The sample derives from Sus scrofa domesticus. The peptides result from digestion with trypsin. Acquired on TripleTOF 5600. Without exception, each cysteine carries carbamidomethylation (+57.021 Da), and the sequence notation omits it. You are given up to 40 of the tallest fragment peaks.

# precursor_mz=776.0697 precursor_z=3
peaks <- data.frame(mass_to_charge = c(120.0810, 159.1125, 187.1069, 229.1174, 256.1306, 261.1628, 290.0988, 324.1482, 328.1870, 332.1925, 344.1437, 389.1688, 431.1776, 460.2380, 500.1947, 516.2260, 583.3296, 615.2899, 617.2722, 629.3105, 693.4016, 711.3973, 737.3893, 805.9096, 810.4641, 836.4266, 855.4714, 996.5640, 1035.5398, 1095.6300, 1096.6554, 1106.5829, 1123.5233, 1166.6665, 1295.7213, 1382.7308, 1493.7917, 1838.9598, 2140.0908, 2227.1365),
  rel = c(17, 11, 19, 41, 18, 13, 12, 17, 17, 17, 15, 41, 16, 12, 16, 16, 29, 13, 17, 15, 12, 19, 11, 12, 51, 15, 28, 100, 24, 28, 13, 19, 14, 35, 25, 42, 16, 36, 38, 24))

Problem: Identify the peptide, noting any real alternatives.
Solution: VSSDVEVVESEAVSVVQHWLK (confidence 99%)

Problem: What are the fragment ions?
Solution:
mz,ion
583.3296,y4+
711.3973,y5+ +Q
810.4641,y6+ +V
996.5640,y8+ +SV
1095.6300,y9+ +V
1166.6665,y10+ +A
1295.7213,y11+ +E
1382.7308,y12+ +S
855.4714,y15++ +VVE
1838.9598,y16+ +E
2140.0908,y19+ +SDV
2227.1365,y20+ +S
187.1069,b2+ +VS
389.1688,b4+ +SD
617.2722,b6+ +VE
1493.7917,y13-H2O+
256.1306,b3-H2O+
159.1125,a2+
229.1174,VE internal
290.0988,SSD internal
324.1482,HW internal
328.1870,VEV internal
344.1437,DVE internal
431.1776,SDVE internal

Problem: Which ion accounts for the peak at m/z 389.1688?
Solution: m/z 389.1688 is due to b4+, that is, the first 4 residues (VSSD), charge 1+.

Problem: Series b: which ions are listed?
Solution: b2, b4 and b6.